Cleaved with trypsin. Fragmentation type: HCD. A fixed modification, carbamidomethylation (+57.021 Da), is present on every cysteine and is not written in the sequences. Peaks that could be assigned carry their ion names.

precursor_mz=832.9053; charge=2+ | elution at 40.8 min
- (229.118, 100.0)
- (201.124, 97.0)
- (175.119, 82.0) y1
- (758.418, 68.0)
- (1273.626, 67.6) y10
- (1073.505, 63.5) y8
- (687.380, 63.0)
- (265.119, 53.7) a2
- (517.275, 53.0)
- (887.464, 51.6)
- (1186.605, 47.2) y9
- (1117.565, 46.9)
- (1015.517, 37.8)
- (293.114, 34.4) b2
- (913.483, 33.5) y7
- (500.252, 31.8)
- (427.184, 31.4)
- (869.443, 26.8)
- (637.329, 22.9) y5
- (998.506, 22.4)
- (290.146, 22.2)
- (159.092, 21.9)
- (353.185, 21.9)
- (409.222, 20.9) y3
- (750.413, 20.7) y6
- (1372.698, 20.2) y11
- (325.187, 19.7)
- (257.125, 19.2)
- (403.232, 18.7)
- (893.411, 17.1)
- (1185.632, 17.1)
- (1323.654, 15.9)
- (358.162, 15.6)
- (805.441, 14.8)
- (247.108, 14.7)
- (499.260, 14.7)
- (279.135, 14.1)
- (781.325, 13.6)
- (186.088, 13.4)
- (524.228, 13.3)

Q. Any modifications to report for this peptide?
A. Modifications to report: none.

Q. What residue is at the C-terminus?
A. Arginine, written R.

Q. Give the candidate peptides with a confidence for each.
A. EYVSLCYILDAYR
Estimated probability: 0.99

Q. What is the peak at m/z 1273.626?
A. At m/z 1273.626 the ion is y10, which denotes the last 10 residues (SLCYILDAYR), charge 1+.